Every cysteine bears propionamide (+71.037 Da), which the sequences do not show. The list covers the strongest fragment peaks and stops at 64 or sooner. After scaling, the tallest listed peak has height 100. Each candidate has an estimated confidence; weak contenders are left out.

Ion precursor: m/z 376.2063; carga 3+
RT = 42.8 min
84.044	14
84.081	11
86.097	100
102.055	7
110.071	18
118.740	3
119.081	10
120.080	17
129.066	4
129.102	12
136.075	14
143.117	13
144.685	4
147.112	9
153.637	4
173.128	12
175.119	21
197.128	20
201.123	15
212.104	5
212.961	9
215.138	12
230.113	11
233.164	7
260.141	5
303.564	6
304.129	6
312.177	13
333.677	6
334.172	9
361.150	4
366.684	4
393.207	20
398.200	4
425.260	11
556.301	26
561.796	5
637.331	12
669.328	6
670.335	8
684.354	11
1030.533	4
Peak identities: y1 +R (175.119), y2 +H (312.177), y3 +I (425.260), y4 +M (556.301), y5 +Q (684.354), y6²⁺ +T (393.207), y5-NH3²⁺ (334.172), a1 (102.055), a2 (215.138), internal VT-CO (173.128), internal VT (201.123), internal TQ-H2O (212.104), internal TQ (230.113), internal TQM (361.150), E-H2O immonium (84.044), L/I immonium (86.097), H immonium (110.071)
Suggested sequence: ELVTQMIHR 99%
Mods: none | Chemical formula: C48H83N15O14S | Monoisotopic mass: 1125.5965 Da | Error: +0.5 ppm | Backbone bonds with an ion: 6 of 8 | Protein: Phosphoinositide 3-kinase regulatory subunit 4 (PIK3R4, A6QLW1) | Taxon: Bos taurus | Measured neutral mass: 1125.597 Da | Order not fixed by the main ion series: E1-V3

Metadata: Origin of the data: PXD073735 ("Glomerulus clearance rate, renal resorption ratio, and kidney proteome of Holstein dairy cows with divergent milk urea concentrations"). Taxonomy: Bos taurus. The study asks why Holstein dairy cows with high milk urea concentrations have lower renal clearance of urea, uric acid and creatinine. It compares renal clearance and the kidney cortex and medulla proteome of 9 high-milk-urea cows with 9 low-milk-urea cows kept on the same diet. Conditions of this sample: strain: German Holstein; material: kidney cortex and medulla; medium: total mixed ration, 15% crude protein. Enzyme used for proteolysis: trypsin. Data were collected on Q Exactive HF.